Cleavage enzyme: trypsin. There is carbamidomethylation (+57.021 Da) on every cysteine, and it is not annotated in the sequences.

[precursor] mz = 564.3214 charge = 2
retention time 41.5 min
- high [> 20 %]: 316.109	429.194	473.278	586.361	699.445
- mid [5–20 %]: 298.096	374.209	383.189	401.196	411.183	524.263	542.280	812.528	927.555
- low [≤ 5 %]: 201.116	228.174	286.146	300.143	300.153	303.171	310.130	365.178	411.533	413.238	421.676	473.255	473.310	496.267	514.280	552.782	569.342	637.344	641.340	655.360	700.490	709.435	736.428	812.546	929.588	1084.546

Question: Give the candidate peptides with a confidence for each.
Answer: EADIIIVAAGR [0.99]

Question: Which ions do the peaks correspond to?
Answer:
| m/z | ion |
|---|---|
| 303.171 | y3 +AGR |
| 374.209 | y4 +A |
| 473.278 | y5 +V |
| 586.361 | y6 +I |
| 699.445 | y7 +I |
| 812.528 | y8 +I |
| 927.555 | y9 +D |
| 316.109 | b3 +EAD |
| 429.194 | b4 +I |
| 542.280 | b5 +I |
| 655.360 | b6 +I |
| 286.146 | y3-NH3 |
| 411.183 | b4-H2O |
| 524.263 | b5-H2O |
| 637.344 | b6-H2O |
| 514.280 | a5 |
| 300.153 | internal-ADI |
| 413.238 | internal-ADII |